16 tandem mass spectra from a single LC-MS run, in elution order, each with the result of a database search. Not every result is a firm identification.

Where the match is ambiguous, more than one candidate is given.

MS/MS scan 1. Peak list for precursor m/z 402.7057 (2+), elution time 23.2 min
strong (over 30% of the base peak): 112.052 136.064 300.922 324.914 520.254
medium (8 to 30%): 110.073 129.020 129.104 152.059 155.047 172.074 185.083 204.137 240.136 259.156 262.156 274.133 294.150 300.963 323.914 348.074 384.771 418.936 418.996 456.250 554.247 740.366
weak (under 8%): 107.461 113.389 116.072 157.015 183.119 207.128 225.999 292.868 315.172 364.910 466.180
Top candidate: GNIPEM[Oxidation]K
Confidence: probable, 90%
Alternative assignments: nothing close
Modified residues: oxidation on M6
Order taken from the database: G1-N2, P4-E5, M6-K7
Matched peaks:
155.047  b2-NH3
172.074  b2
294.150  y2
520.254  y4

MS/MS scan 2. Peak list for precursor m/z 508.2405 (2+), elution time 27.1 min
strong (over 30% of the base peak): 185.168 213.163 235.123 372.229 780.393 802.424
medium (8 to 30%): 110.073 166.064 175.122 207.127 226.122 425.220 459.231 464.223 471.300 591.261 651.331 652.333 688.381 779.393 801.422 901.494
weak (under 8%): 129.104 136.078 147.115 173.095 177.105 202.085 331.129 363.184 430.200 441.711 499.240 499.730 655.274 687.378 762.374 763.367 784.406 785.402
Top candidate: GFRDDYSR
Confidence: probable, 90%
Alternative assignments: nothing close
Modified residues: none
Protein match: Ribosome biogenesis GTPase A (ylqF, A0A2R8A0Z3)
Taxon: Carnobacterium divergens
Order taken from the database: G1-R3, Y6-S7
Matched peaks:
136.078  imm. Y
175.122  y1
177.105  a2
425.220  y3
499.730  prec-NH3^2
591.261  b5
655.274  y5

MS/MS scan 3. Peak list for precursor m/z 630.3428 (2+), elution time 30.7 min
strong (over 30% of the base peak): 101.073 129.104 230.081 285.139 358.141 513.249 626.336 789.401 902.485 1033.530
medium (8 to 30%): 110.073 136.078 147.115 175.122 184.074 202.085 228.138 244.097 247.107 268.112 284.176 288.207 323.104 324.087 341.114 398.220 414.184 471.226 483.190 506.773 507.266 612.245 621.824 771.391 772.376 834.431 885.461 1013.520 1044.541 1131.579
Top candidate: KSEQQLEELR
Confidence: probable, 90%
Alternative assignments: nothing close
Modified residues: none
Protein match: Chromosome partition protein Smc (smc, A0A7Z8CXQ5)
Taxon: Carnobacterium divergens
Order taken from the database: E3-E8
Matched peaks:
175.122  y1
288.207  y2
621.824  prec-NH3^2
1044.541  y8
1131.579  y9

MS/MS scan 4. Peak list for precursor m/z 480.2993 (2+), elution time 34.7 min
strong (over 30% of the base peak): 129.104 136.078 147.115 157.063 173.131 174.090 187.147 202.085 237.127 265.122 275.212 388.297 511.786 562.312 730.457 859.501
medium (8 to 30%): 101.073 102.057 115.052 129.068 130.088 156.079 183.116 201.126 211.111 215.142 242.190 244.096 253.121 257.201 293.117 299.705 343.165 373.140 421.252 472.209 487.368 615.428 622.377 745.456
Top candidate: TILEDKLK
Confidence: favoured, 70%
Alternative assignments: none of these, outside chance, 30%
Matched peaks:
130.088  y1-NH3
147.115  y1
187.147  a2
215.142  b2
388.297  y3
421.252  y7-NH3^2
745.456  y6

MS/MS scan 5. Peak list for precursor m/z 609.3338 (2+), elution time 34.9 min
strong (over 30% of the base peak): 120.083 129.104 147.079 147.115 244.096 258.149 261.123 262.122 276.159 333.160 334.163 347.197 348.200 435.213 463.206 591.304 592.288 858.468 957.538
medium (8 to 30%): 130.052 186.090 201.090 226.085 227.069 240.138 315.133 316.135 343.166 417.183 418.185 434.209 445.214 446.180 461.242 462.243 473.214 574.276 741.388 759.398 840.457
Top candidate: KASIEETVVNQ
Confidence: probable, 90%
Alternative assignments: nothing close
Modified residues: none
Protein match: Na+/H+ antiporter NhaC (nhaC, A0AAW8R4T2)
Taxon: Carnobacterium divergens
Order taken from the database: K1-T7
Matched peaks:
130.052  y1-NH3
147.079  y1
244.096  y2-NH3
261.123  y2
343.166  y3-NH3
741.388  b7-H2O
759.398  b7
840.457  b8-H2O
858.468  b8
957.538  b9

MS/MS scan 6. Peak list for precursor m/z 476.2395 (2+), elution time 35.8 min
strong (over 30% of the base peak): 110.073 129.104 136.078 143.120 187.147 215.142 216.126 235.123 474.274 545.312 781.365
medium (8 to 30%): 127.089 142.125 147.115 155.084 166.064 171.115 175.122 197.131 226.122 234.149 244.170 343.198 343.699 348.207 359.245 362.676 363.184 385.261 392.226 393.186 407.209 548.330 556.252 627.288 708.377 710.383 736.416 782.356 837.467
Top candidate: GIGPAYMDK
Confidence: secure, 99%
Alternative assignments: nothing close
Modified residues: none
Order taken from the database: G1-I2, M7-D8
Matched peaks:
129.104  y1-H2O
136.078  imm. Y
143.120  a2
147.115  y1
171.115  b2
226.122  int(GPA)
362.676  y6^2
393.186  y3
556.252  y4
627.288  y5
781.365  y7

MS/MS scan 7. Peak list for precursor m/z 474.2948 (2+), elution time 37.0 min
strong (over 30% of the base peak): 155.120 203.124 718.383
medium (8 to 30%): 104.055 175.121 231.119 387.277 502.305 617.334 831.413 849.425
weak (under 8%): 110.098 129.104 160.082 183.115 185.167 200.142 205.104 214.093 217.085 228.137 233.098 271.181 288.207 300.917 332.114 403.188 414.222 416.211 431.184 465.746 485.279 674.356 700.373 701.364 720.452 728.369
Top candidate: NLAIFNKK
Confidence: uncertain, 40%
Alternative assignments: none of these, uncertain, 60%
Matched peaks:
200.142  a2
228.137  b2
271.181  a3
720.452  y6

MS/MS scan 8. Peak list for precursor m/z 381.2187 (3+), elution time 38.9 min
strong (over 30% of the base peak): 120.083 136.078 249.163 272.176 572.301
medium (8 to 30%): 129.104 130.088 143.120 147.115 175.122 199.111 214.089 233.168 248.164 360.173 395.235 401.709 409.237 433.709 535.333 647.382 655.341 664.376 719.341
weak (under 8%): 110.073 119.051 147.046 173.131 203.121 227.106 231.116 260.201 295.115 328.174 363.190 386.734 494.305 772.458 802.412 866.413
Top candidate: IKDSGFVFTK
Confidence: probable, 90%
Alternative assignments: nothing close
Modified residues: none
Protein match: CYTH domain-containing protein (CKN69_08130, A0A7Z8D0B3)
Taxon: Carnobacterium divergens
Order taken from the database: I1-F6
Matched peaks:
120.083  imm. F
130.088  y1-NH3
147.115  y1
248.164  y2
395.235  y3
494.305  y4

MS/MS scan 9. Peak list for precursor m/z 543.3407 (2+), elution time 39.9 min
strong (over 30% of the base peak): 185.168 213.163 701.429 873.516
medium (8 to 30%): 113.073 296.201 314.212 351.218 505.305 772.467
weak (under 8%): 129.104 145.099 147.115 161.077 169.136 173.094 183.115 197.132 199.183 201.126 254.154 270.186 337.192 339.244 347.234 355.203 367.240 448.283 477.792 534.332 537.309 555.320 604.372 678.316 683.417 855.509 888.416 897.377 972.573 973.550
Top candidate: LVTAPVGTSLK
Confidence: secure, 99%
Alternative assignments: nothing close
Modified residues: none
Order taken from the database: L1-V2, S9-L10
Matched peaks:
129.104  y1-H2O
145.099  int(TA-CO)
147.115  y1
169.136  int(PV-CO)
173.094  int(TA)
183.115  int(VT-H2O)
185.168  a2
197.132  int(PV)
201.126  int(VT)
213.163  b2
254.154  int(PVG)
296.201  b3-H2O
314.212  b3
347.234  y3
351.218  y7^2
355.203  int(PVGT)
367.240  b4-H2O
448.283  y4
477.792  y10-H2O^2
505.305  y5
534.332  prec-H2O^2
555.320  int(PVGTSL)
604.372  y6
683.417  y7-H2O
701.429  y7
772.467  y8
855.509  y9-H2O
873.516  y9

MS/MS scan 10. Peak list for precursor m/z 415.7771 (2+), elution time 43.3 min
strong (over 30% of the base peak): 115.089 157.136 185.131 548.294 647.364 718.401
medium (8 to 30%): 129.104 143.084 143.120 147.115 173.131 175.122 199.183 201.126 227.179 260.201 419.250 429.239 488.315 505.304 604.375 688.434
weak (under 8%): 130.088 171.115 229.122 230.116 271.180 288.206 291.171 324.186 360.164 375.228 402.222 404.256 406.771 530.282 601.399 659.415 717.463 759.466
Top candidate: LLVTLGSK
Confidence: secure, 99%
Alternative assignments: nothing close
Modified residues: none
Protein match: Ribokinase (rbsK, A0AAW8R836)
Taxon: Carnobacterium divergens
Order taken from the database: G6-S7
Matched peaks:
129.104  y1-H2O
130.088  y1-NH3
147.115  y1
199.183  a2
227.179  b2
291.171  y3
404.256  y4
406.771  prec-H2O^2
505.304  y5
604.375  y6
717.463  y7
Likely also present: AASLIDIK [z=2] - b2 143.084, b3 230.116, y2 260.201, y3 375.228, y4 488.315, y5 601.399, y6 688.434

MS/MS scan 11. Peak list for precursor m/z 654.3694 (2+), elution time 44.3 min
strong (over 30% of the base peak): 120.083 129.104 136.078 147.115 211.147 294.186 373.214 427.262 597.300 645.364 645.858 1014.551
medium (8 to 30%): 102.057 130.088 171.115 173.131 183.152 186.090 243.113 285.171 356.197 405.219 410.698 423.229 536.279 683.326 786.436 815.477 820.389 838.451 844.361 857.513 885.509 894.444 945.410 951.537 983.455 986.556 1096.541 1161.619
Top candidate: QRFPIGSVEFK
Confidence: secure, 99%
Alternative assignments: nothing close
Modified residues: none
Order taken from the database: Q1-R2, F3-S7
Matched peaks:
102.057  imm. E
120.083  imm. F
129.104  y1-H2O
130.088  y1-NH3
147.115  y1
171.115  int(IG)
285.171  b2
294.186  y2
405.219  y3-H2O
423.229  y3
645.364  prec-H2O^2
645.858  prec-NH3^2
786.436  b7
857.513  a8
885.509  b8
986.556  a9
1014.551  b9
1161.619  b10
Likely also present: LPLYHMDVYR [z=2] - b2 211.147, y5 683.326, y6 820.389, y7 983.455, y8 1096.541

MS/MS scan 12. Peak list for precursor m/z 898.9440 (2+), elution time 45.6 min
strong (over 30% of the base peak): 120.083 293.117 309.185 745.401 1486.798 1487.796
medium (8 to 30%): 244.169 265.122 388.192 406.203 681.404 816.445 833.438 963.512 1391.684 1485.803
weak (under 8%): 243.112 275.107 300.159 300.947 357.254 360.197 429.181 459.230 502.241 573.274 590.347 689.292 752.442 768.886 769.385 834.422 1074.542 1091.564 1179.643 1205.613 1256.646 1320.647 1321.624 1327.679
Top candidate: EYIADNQFAPGSM[Oxidation]LPK
Confidence: secure, 99%
Alternative assignments: nothing close
Modified residues: oxidation on M13
Protein match: Carbamate kinase (arcC, A0AAW8RBD1)
Taxon: Carnobacterium divergens
Order taken from the database: P10-M13, P15-K16
Matched peaks:
120.083  imm. F
243.112  int(NQ)
244.169  y2
265.122  a2
275.107  b2-H2O
293.117  b2
300.159  int(IAD)
357.254  y3
388.192  b3-H2O
406.203  b3
429.181  int(ADNQ)
459.230  b4-H2O
502.241  int(PGSM[Oxidation]L)
681.404  y7-CH4SO
689.292  b6-NH3
745.401  y7
752.442  y8-CH4SO
816.445  y8
834.422  y15^2
963.512  y9
1074.542  y10-NH3
1091.564  y10
1205.613  y11
1256.646  y12-CH4SO
1320.647  y12
1327.679  y13-CH4SO
1391.684  y13

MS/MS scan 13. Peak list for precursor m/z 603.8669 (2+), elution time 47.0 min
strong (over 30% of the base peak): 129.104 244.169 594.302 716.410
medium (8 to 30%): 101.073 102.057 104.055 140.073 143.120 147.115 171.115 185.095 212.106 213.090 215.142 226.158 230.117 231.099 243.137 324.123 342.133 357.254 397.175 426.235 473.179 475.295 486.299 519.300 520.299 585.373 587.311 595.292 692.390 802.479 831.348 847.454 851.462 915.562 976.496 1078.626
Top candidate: KYLDLVGLGTK
Confidence: probable, 90%
Alternative assignments: nothing close
Modified residues: none
Order taken from the database: D4-V6, G7-T10
Matched peaks:
129.104  y1-H2O
147.115  y1
475.295  y5
802.479  y8
915.562  y9
1078.626  y10

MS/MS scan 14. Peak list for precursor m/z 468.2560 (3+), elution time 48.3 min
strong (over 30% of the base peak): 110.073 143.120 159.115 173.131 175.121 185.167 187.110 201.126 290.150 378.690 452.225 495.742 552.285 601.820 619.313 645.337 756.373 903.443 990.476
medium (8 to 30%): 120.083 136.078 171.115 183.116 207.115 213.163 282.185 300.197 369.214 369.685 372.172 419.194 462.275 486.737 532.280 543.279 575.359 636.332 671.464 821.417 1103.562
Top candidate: ISVISFHSLEDR
Confidence: secure, 99%
Alternative assignments: nothing close
Modified residues: none
Order taken from the database: none
Matched peaks:
110.073  imm. H
120.083  imm. F
159.115  int(SV-CO)
173.131  a2
175.121  y1
183.116  b2-H2O
185.167  int(VI-CO)
187.110  int(SV)
201.126  b2
213.163  int(VI)
282.185  b3-H2O
290.150  y2
300.197  b3
369.685  y6-H2O^2
372.172  int(SFH)
378.690  y6^2
419.194  y3
452.225  y7^2
486.737  y8-H2O^2
495.742  y8^2
532.280  y4
543.279  y9-H2O^2
552.285  y9^2
601.820  y10^2
619.313  y5
636.332  y11-H2O^2
645.337  y11^2
756.373  y6
903.443  y7
990.476  y8
1103.562  y9

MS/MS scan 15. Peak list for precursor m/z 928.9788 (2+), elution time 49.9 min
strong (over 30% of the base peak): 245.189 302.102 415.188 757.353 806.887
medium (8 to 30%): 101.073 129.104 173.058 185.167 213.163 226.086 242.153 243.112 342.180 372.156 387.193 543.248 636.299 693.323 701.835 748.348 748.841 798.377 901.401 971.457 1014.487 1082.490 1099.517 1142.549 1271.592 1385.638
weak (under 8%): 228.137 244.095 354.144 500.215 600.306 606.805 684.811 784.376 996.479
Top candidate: DGEIQDDKIQENQVIL
Confidence: secure, 99%
Alternative assignments: nothing close
Modified residues: none
Protein match: ABC transporter ATP-binding protein (CKN69_05955, A0A4R9CIH6)
Taxon: Carnobacterium divergens
Order taken from the database: D1-G2, D6-K8
Matched peaks:
101.073  imm. Q
173.058  b2
185.167  int(VI-CO)
213.163  int(VI)
228.137  int(QV)
242.153  int(IQ)
243.112  int(NQ)
244.095  int(QD)
245.189  y2
302.102  b3
342.180  int(NQV)
354.144  int(QEN-H2O)
372.156  int(QEN)
387.193  a4
415.188  b4
500.215  int(QENQ)
543.248  b5
636.299  b11^2
684.811  b12-NH3^2
693.323  b12^2
748.348  b13-H2O^2
748.841  b13-NH3^2
757.353  b13^2
798.377  b14-NH3^2
806.887  b14^2
901.401  b8
996.479  b9-H2O
1014.487  b9
1142.549  b10
1271.592  b11
1385.638  b12

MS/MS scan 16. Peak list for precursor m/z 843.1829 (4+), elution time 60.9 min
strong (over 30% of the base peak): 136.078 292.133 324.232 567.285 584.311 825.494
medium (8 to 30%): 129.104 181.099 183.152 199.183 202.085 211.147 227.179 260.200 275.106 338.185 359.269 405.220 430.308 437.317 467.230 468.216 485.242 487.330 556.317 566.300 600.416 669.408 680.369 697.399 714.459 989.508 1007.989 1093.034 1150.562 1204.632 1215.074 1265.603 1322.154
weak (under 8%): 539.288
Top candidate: YQLPILITENGLGAFDKLESDDKINDEYR
Confidence: uncertain, 60%
Alternative assignments: none of these, uncertain, 40%
Matched peaks:
136.078  imm. Y
275.106  b2-NH3
292.133  b2
324.232  int(LPI)
338.185  y2
405.220  b3
437.317  int(LPIL)
467.230  y3
485.242  b4-NH3
1007.989  y17^2
1093.034  y19^2

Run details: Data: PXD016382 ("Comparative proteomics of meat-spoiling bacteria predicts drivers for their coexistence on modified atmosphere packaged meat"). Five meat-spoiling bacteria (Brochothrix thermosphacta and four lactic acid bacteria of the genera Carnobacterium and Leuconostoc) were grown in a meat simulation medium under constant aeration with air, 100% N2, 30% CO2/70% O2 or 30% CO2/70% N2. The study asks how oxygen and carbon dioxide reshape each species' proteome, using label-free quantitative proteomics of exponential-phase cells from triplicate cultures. Conditions of this sample: material: bacterial cells; medium: meat simulation medium; time: exponential growth phase. Digestion of the proteins employed trypsin. Tandem mass spectra were obtained on Q Exactive HF-X by means of HCD fragmentation.